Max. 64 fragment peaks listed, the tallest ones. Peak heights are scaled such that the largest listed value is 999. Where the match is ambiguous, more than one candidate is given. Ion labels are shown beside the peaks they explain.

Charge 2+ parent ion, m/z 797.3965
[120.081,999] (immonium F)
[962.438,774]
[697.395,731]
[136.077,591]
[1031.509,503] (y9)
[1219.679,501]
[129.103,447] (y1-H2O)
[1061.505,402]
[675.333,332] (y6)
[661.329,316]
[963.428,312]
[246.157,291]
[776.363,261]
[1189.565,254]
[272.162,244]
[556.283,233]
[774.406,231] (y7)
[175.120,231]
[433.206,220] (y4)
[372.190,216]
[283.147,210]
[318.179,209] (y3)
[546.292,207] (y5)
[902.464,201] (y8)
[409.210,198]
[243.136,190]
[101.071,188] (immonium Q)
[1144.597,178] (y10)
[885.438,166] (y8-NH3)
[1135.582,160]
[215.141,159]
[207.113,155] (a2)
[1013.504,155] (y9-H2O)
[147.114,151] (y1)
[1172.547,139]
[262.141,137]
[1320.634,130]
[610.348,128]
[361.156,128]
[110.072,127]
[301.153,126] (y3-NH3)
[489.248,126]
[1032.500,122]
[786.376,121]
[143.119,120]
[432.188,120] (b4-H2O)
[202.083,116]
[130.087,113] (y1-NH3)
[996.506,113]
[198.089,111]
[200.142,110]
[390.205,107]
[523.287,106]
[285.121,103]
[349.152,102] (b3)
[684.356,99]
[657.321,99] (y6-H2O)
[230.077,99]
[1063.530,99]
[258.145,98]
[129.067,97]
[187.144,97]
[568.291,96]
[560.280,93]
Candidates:
- FSNTLEQVELDNGK (99%)
Modified residues: none | Elemental formula: C68H108N18O26 | Precursor mass error: +6.4 ppm | Intensity explained: 35% | Source protein: ATP-dependent clpX-like chaperone, mitochondrial (MCX1, P38323) | Organism: Saccharomyces cerevisiae | Observed mass: 1592.778 Da | Residues whose order the peaks leave open: F1-N3, N12-G13

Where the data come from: The sample was sourced from Saccharomyces cerevisiae. The sample: material: mitochondria; genotype: fmp40 deletion; method: Orbitrap Exploris 480, DDA positive mode. Protease for the digest: trypsin. The technique used to fragment the peptides was HCD.